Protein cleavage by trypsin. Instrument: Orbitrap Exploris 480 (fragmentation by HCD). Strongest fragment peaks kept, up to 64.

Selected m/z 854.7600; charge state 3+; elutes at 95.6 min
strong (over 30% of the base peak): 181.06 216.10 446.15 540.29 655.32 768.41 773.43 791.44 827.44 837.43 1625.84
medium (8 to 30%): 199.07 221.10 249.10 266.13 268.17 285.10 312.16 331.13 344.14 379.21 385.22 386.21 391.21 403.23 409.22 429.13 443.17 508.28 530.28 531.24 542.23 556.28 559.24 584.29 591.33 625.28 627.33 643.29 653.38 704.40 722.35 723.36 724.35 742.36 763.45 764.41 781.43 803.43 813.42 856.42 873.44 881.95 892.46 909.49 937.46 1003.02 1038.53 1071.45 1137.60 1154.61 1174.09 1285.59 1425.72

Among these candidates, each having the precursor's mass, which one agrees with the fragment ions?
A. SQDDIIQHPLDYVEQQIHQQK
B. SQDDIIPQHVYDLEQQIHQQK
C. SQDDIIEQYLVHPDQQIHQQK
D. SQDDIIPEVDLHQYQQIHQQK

Answer: A

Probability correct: 99%
Ion assignments: b2 (216.10), y4 (540.29), y13 (1625.84), b4 (446.15), y8 (1038.53), DDI internal (344.14), y15-17^2 (937.46), y14-17^2 (873.44), b3 (331.13), y3-17 (386.21), y5 (653.38), y7 (909.49), y19^2 (1174.09), y3-18 (385.22), y13^2 (813.42), y7-17 (892.46), y14^2 (881.95), b4-17 (429.13), y3 (403.23), a5 (531.24), b5 (559.24), b2-17 (199.07), y9 (1137.60), y6 (781.43), y6-17 (764.41)